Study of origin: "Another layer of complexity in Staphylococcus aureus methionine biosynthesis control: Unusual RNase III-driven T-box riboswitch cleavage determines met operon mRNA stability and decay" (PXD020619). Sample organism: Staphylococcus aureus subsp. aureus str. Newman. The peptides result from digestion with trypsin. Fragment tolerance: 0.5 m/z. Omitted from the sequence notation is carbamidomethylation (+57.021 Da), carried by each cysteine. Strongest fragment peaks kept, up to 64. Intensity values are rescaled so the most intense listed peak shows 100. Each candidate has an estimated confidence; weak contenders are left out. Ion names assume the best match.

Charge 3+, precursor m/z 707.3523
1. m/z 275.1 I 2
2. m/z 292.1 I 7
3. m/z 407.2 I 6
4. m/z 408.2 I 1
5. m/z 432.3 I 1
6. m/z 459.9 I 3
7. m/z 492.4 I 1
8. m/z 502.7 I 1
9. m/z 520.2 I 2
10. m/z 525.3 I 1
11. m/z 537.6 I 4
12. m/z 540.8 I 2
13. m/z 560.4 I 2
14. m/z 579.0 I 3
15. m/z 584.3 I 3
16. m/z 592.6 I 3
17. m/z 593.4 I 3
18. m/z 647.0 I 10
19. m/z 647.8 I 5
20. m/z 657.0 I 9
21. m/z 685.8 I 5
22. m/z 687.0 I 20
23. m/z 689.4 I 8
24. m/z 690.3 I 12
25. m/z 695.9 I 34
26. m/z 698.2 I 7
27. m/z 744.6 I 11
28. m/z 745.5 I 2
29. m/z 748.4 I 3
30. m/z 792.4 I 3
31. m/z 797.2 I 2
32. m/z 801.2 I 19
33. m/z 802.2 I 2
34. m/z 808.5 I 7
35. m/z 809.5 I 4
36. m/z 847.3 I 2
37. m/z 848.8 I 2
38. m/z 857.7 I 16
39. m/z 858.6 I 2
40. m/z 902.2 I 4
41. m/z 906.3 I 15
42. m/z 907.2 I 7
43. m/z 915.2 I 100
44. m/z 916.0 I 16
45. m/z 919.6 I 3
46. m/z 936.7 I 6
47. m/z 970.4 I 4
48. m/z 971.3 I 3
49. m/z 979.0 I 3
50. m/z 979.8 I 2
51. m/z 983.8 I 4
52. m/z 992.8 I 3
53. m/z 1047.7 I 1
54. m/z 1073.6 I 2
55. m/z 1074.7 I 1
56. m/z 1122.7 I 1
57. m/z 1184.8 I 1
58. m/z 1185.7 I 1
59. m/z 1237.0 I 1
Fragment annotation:
292.1,b2
407.2,b3
408.2,b3 M+1
520.2,b4
537.6,y8^2
657.0,b10^2
687.0,y10^2
689.4,y5-H2O
690.3,y5-NH3
744.6,y11^2
748.4,b6
801.2,y12^2
808.5,y6
809.5,y6 M+1
857.7,y13^2
902.2,b14^2
906.3,y14-H2O^2
915.2,y14^2
919.6,y7-NH3
936.7,y7
983.8,b15^2
1073.6,y8
First choice: YQDLLDK[Label:13C(6)15N(2)]YHQTFQNYK[Label:13C(6)15N(2)], probability 0.99
PTMs: a heavy SILAC label on K7 and a heavy SILAC label on K16; Formula: C85[13C]12H138N20[15N]4O29; Monoisotopic mass: 2119.0346 Da; Error: +0.2 ppm; Bonds covered: 10 of 15; Protein match: DNA repair protein RecN (recN, A0A0H3KCW4); Protein positions: 155-170; Organism: Staphylococcus aureus; Observed mass: 2119.035 Da; Stretches of unproven order: Y1-Q2, K7-Y8, T11-N14